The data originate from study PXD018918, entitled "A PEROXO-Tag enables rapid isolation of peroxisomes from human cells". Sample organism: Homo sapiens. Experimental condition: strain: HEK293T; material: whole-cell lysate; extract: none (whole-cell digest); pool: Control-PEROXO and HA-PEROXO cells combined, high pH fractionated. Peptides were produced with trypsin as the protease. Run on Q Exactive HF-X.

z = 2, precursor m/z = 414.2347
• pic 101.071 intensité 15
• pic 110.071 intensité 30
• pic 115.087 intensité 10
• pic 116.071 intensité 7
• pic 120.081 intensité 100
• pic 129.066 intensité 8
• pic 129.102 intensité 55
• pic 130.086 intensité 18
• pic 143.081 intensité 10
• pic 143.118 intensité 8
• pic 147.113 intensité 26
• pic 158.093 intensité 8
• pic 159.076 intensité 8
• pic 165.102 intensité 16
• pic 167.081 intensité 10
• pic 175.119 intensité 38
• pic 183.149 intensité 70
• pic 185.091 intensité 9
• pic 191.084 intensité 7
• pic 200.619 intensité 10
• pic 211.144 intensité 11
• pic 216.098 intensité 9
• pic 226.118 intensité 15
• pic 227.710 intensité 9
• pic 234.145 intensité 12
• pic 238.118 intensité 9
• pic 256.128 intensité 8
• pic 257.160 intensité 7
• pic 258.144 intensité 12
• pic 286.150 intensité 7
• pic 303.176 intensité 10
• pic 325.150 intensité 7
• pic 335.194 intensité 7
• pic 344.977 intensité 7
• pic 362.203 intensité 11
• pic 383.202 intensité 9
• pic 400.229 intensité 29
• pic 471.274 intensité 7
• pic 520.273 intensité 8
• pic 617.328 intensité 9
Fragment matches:
147.113: y1 +K
362.203: y3 +SQ
520.273: y5 +SA
617.328: y6 +P
211.144: b2 +PL
129.102: y1-H2O
130.086: y1-NH3
257.160: y2-H2O
258.144: y2-NH3
183.149: a2
238.118: int. PSA-H2O
256.128: int. PSA
101.071: immonium Q
Proposed sequence: PLPSASQK, probability 0.95
Mods: none
Monoisotopic mass: 826.4549 Da
Share of listed intensity explained: 39%
From protein: Protein LSM14 homolog A (LSM14A, Q8ND56)
Residues whose order the peaks leave open: P1-L2, S4-A5, S6-Q7